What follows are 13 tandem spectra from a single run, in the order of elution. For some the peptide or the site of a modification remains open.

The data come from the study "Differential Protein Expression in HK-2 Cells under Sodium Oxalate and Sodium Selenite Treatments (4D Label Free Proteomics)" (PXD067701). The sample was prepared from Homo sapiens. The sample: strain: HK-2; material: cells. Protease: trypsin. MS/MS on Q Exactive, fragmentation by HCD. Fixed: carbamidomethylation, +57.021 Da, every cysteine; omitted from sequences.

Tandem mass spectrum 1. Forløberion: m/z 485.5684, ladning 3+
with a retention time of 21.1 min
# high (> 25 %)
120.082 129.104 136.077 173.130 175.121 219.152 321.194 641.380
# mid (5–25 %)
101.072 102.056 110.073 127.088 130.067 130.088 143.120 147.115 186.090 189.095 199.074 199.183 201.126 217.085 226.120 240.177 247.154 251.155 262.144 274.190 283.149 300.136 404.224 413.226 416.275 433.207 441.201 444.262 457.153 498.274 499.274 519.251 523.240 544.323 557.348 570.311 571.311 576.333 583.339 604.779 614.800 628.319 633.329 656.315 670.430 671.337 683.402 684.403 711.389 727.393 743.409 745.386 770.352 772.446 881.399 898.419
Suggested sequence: FVYFQNHDAADK, 98%
Error: +14.2 ppm
Matched peaks: {"imm Q": 101.072, "imm H": 110.073, "imm F": 120.082, "y1-H2O": 129.104, "y1-NH3": 130.088, "imm Y": 136.077, "y1": 147.115, "a2": 219.152, "y2": 262.144, "y4": 404.224, "y8-NH3(2+)": 441.201, "y5": 519.251, "y9(2+)": 523.240, "y10(2+)": 604.779, "y6": 656.315, "y7": 770.352, "y8-NH3": 881.399, "y8": 898.419}

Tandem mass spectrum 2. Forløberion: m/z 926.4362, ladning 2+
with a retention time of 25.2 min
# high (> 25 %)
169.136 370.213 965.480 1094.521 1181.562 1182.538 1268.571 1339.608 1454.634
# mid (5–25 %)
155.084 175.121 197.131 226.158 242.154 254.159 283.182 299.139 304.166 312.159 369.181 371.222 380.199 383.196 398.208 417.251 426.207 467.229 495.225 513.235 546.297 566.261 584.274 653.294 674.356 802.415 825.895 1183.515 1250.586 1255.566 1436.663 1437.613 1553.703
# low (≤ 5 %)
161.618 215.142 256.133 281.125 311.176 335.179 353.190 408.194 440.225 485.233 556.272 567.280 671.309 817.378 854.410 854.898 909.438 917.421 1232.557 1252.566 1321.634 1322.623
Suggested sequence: SGGPVDASSEYQQELER, 99%
Error: +16.0 ppm
Matched peaks: {"internal-GP": 155.084, "internal-PV-CO": 169.136, "y1": 175.121, "internal-PV": 197.131, "b4-H2O": 281.125, "b4": 299.139, "y2": 304.166, "internal-GGPV": 311.176, "internal-PVD": 312.159, "internal-GPVD": 369.181, "a5": 370.213, "b5-H2O": 380.199, "internal-PVDA": 383.196, "b5": 398.208, "y3": 417.251, "b6-H2O": 495.225, "b6": 513.235, "y4": 546.297, "b7-H2O": 566.261, "b7": 584.274, "b8-H2O": 653.294, "b8": 671.309, "y5": 674.356, "y6": 802.415, "y14-NH3(2+)": 817.378, "y14(2+)": 825.895, "y15(2+)": 854.410, "precursor-H2O(2+)": 917.421, "y7": 965.480, "y8": 1094.521, "y9": 1181.562, "y10-H2O": 1250.586, "y11-H2O": 1321.634, "y12-H2O": 1436.663, "y12-NH3": 1437.613}

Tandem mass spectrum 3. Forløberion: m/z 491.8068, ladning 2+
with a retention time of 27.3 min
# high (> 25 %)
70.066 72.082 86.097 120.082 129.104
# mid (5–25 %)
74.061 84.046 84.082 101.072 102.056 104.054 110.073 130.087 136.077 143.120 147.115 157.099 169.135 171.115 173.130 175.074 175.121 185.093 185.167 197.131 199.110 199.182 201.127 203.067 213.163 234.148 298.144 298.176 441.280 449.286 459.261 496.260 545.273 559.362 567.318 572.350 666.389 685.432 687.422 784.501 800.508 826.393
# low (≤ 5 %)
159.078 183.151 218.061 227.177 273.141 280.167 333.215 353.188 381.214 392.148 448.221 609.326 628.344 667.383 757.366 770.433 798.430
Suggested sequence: TPVLLPQSK, 99%
Error: +13.4 ppm
Matched peaks: {"imm P": 70.066, "imm V": 72.082, "a1": 74.061, "imm Q-NH3": 84.046, "imm K-NH3": 84.082, "imm L/I": 86.097, "imm Q": 101.072, "y1-H2O": 129.104, "y1-NH3": 130.087, "y1": 147.115, "internal-PV-CO": 169.135, "a2": 171.115, "internal-VL-CO": 185.167, "internal-PV": 197.131, "b2": 199.110, "internal-LL-CO": 199.182, "internal-VL": 213.163, "internal-LL": 227.177, "y2": 234.148, "b3-H2O": 280.167, "b3": 298.176, "y8(2+)": 441.280, "y4": 459.261, "y5": 572.350, "y6": 685.432, "y7": 784.501}

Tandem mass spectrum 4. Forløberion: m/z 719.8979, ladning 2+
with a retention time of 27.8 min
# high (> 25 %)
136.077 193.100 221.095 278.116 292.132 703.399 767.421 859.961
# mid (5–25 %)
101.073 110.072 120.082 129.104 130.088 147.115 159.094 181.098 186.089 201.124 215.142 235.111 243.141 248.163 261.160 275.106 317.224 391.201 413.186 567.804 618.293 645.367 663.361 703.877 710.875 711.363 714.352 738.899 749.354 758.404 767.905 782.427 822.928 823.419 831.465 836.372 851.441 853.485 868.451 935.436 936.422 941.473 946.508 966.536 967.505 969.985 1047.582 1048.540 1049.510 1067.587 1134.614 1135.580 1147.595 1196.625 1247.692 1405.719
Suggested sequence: IEETLAHFHLTK, 90%
Error: +13.6 ppm
Matched peaks: {"imm H": 110.072, "imm F": 120.082, "y1-NH3": 130.088, "y1": 147.115, "a2": 215.142, "y2": 248.163, "y5": 645.367, "precursor-H2O(2+)": 710.875, "precursor-NH3(2+)": 711.363, "y6": 782.427, "y7": 853.485, "b8": 941.473, "y8": 966.536, "y9": 1067.587, "y10": 1196.625}

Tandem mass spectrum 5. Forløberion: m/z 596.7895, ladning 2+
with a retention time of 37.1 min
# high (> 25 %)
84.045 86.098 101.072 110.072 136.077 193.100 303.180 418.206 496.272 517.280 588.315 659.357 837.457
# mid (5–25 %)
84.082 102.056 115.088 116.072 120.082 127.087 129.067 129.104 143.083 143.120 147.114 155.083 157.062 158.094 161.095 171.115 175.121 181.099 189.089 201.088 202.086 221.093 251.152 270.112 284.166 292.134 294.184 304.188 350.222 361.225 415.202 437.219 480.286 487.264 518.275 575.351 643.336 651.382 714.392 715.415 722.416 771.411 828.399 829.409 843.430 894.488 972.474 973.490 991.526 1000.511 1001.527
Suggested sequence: GYEEAYSVFK, 90%
Error: +16.5 ppm
Matched peaks: {"imm E-H2O": 84.045, "imm K-NH3": 84.082, "imm E": 102.056, "imm F": 120.082, "y1-H2O": 129.104, "imm Y": 136.077, "y1": 147.114, "a2": 193.100, "b2": 221.093, "y2": 294.184, "y4": 480.286, "y6": 714.392, "y7": 843.430, "y8": 972.474}

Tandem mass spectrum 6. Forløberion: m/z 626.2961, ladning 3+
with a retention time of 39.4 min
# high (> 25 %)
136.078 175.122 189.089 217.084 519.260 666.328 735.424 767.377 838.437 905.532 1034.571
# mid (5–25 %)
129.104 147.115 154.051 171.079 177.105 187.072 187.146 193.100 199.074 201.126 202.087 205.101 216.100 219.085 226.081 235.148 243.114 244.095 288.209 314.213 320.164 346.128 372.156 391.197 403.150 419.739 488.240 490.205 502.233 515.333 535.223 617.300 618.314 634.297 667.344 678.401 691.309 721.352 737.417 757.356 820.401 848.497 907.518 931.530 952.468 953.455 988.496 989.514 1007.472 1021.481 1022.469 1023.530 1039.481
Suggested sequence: AGNEYVGFSNATFQSER, 99%
Error: +14.8 ppm
Matched peaks: {"imm Y": 136.078, "y1": 175.122, "b3-NH3": 226.081, "b3": 243.114, "internal-YVG": 320.164, "b4": 372.156, "y3": 391.197, "y4-NH3": 502.233, "y4": 519.260, "b5": 535.223, "b6": 634.297, "y5": 666.328, "b7": 691.309, "y6": 767.377, "y7-H2O": 820.401, "y8": 952.468, "y9-H2O": 1021.481, "y9-NH3": 1022.469, "y9": 1039.481}

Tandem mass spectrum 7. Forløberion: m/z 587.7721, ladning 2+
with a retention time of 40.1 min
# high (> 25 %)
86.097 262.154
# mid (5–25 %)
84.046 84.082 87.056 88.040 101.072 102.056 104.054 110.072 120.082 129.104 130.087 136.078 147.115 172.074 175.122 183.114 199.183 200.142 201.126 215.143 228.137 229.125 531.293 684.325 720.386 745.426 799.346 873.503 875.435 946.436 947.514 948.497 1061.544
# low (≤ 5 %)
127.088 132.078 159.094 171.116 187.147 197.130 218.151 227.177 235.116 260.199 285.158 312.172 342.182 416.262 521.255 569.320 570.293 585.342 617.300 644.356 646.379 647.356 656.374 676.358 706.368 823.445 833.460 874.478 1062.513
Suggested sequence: LDFDYVCSR, 80% or something else, 20%
Matched peaks: {"imm L/I": 86.097, "imm D": 88.040, "imm F": 120.082, "imm Y": 136.078, "y1": 175.122, "a2": 201.126, "b2": 229.125, "y2": 262.154, "y4": 521.255, "y5": 684.325, "y6": 799.346, "y7": 946.436}

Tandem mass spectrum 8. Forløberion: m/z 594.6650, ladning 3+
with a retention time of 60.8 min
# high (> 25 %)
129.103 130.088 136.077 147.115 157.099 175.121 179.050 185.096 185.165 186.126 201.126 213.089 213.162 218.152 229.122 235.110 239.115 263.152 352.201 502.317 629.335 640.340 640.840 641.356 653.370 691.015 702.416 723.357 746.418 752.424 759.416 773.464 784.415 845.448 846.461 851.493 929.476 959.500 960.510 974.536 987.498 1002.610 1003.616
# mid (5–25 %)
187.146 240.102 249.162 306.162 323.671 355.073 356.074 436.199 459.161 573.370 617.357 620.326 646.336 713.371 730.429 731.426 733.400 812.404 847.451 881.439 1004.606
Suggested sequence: THLPGFVEQAEALK[Carbamyl]AK, 90%
Error: +14.6 ppm
Matched peaks: {"y1-H2O": 129.103, "y1-NH3": 130.088, "y1": 147.115, "y2-NH3": 201.126, "y2": 218.152, "b2": 239.115, "b3": 352.201, "y5": 573.370, "y6": 702.416, "b7": 752.424, "y7": 773.464, "b8": 881.439}

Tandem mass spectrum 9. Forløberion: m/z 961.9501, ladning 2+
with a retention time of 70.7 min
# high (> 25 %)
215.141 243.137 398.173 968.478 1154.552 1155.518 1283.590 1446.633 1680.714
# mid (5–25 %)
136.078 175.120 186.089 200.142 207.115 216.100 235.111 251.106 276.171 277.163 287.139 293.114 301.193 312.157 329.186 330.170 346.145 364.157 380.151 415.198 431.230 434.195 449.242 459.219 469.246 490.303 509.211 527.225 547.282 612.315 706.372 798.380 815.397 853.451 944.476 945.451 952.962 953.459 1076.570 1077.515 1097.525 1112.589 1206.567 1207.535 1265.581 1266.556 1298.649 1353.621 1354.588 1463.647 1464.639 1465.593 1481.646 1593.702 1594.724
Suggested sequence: IESFYEGEDFSETLTR, 99%
Error: +14.3 ppm
Matched peaks: {"imm Y": 136.078, "y1": 175.120, "internal-SF-CO": 207.115, "a2": 215.141, "internal-SF": 235.111, "b2": 243.137, "y2": 276.171, "internal-YE": 293.114, "b3-H2O": 312.157, "b3": 330.170, "internal-SFY": 398.173, "y4": 490.303, "y6": 706.372, "y7": 853.451, "y8": 968.478, "y9": 1097.525, "y10": 1154.552, "y11-H2O": 1265.581, "y11-NH3": 1266.556, "y11": 1283.590}

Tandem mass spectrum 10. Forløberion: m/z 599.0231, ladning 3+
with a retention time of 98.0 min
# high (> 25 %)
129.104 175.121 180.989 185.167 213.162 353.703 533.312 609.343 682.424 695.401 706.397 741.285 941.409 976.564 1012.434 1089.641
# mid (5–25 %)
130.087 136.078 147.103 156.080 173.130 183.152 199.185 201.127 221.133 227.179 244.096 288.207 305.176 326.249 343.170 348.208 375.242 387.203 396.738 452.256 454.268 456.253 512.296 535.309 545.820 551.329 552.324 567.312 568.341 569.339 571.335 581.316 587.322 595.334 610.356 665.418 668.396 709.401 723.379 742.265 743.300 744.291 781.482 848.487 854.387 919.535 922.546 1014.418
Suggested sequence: KPPMLQPLALPPGLSVH, 90%
Error: +13.8 ppm
Matched peaks: {"y1": 156.080, "y6(2+)": 305.176, "b6(2+)": 348.208, "y7(2+)": 353.703, "internal-PPGLS": 452.256, "y5": 512.296, "internal-PPGLSV": 551.329, "y6": 609.343, "b6": 695.401, "y7": 706.397}

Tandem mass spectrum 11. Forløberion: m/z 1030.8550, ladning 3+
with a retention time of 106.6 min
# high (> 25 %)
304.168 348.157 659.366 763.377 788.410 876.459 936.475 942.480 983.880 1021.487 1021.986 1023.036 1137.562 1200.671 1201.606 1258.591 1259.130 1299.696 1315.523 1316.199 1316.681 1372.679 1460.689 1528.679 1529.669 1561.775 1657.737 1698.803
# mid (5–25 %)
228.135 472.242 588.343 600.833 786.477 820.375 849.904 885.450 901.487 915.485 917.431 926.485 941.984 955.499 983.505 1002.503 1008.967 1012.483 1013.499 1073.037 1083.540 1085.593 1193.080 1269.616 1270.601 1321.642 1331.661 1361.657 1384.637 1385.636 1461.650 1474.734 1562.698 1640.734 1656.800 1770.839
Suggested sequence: EAFLNNQEYVLAHTEMPTTLEGAEAAIK, 90%
Error: +13.5 ppm
Matched peaks: {"b3": 348.157, "y12(2+)": 600.833, "y7": 659.366, "y8": 788.410, "y17(2+)": 885.450, "y9": 901.487, "y18(2+)": 941.984, "y18(2+) M+1": 942.480, "y20(2+)": 1073.037, "y11-H2O": 1085.593, "y21(2+)": 1137.562, "y22-NH3(2+)": 1193.080, "y12": 1200.671, "y22(2+)": 1201.606, "b11": 1321.642, "y15": 1561.775, "y16": 1698.803}

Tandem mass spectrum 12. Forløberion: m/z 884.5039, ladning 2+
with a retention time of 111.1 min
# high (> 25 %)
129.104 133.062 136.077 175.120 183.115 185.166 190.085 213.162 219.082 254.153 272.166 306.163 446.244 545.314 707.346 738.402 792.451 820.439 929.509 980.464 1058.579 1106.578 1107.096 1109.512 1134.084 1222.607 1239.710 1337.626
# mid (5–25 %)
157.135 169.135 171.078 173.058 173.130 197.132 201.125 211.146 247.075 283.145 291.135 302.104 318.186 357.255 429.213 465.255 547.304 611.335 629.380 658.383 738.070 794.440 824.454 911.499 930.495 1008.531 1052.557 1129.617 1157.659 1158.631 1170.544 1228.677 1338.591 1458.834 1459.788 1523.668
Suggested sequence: LPVTEAVFSALVTGHAR, 75% or something else, 25%
Matched peaks: {"y1": 175.120, "b2": 211.146, "b6": 611.335, "y9": 911.499, "y10": 1058.579, "y11": 1157.659, "y12": 1228.677}

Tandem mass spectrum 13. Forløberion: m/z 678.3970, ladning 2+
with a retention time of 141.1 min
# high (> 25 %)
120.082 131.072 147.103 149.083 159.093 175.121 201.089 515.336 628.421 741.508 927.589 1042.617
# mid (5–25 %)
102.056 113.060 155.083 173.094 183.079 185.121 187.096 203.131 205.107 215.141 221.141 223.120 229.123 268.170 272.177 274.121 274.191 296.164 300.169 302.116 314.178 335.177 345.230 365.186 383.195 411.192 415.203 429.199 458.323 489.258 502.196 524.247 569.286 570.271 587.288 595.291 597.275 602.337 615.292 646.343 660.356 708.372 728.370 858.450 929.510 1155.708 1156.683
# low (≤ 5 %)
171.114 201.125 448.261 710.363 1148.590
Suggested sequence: EAIDWLLGLAVR, 99%
Error: +13.7 ppm
Matched peaks: {"a1": 102.056, "imm W": 159.093, "internal-LG": 171.114, "a2": 173.094, "y1": 175.121, "b2-H2O": 183.079, "b2": 201.089, "internal-ID-CO": 201.125, "internal-ID": 229.123, "internal-DW-CO": 274.121, "y2": 274.191, "b3-H2O": 296.164, "internal-DW": 302.116, "b3": 314.178, "y3": 345.230, "b4-H2O": 411.192, "internal-IDW": 415.203, "b4": 429.199, "y5": 515.336, "b5-H2O": 597.275, "y6": 628.421, "b6-H2O": 710.363, "b6": 728.370, "y7": 741.508, "y8": 927.589, "y9": 1042.617, "y10": 1155.708}